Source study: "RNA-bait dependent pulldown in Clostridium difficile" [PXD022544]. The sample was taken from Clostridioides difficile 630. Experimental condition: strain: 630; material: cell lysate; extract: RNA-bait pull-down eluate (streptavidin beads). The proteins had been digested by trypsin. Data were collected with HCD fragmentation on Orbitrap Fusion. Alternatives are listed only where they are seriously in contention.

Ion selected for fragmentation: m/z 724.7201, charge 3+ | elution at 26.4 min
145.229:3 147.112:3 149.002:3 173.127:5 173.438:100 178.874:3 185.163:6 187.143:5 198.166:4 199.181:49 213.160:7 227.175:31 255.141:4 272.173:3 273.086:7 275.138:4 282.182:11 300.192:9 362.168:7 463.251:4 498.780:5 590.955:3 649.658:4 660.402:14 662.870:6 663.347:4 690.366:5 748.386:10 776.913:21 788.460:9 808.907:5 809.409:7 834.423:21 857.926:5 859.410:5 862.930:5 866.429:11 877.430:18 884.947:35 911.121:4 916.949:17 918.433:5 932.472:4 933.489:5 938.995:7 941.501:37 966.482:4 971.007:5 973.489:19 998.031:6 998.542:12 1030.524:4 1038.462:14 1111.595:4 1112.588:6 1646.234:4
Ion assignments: 660.40 is y6+, 788.46 is y7+, 498.78 is y9++, 1111.60 is y10+, 808.91 is y14++, 866.43 is y15++, 916.95 is y16++, 973.49 is y17++, 227.18 is b2+, 776.91 is y14-CH4SO++, 834.42 is y15-CH4SO++, 884.95 is y16-CH4SO++, 1112.59 is b10-CH4SO+, 199.18 is a2+, 809.41 is y14++ iso1
Proposed peptide: LLLTDTTM(+15.99)RDAHQSLLATR (90%)
Mods: oxidation on M8; Formula: C91H158N28O31S; Theoretical neutral mass: 2171.1369 Da; Precursor mass error: +0.7 ppm; Intensity explained: 41%; Backbone bonds with an ion: 8 of 18; Source protein: Pyruvate carboxylase (pycA, Q18CA4); Residues: 531-549; Protein's organism: Clostridioides difficile; Observed mass: 2171.138 Da; Residues the ladder does not order: T6-R9, A11-H12, S14-R19